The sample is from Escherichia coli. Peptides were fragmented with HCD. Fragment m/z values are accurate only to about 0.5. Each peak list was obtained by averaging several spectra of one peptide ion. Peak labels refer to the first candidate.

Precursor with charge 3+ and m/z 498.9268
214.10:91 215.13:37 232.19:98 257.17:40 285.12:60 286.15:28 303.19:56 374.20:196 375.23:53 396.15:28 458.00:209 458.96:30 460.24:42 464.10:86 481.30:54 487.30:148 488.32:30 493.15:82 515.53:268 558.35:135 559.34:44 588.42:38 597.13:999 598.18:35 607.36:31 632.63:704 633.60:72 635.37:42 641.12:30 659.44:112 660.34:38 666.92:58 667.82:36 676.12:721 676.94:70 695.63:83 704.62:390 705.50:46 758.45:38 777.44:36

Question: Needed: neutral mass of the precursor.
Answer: (m/z − 1.00728) × 3 = 1493.759 Da.

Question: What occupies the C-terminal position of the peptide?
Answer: Glycine [G].

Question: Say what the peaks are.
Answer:
b(3)-H2O or y(2)-H2O	214.10
y(2)	232.19
y(4)	374.20
y(4) isotope	375.23
y(9)++	458.00
y(5)	487.30
y(5) isotope	488.32
precursor-H2O+++	493.15
y(10)++	515.53
y(6)	558.35
y(6) isotope	559.34
y(11)++ or b(12)++	597.13
y(12)++ or b(13)++	632.63
y(7)	659.44
y(7) isotope	660.34
y(13)++	676.12
y(14)-H2O++	695.63
y(14)++	704.62
y(8)	758.45

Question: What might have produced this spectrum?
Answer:
#1 SGSAYDRVTALAARG (prob. 0.99)

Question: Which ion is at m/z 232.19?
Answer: The annotation at m/z 232.19 is y(2), which stands for the last 2 residues (RG), charge 1+.

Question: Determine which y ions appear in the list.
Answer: y2, y4, y5, y6, y7, y8, y9, y10, y13 and y14.

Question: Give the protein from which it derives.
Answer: Bifunctional protein TrpGD (trpGD, P00904), residues 517 to 531.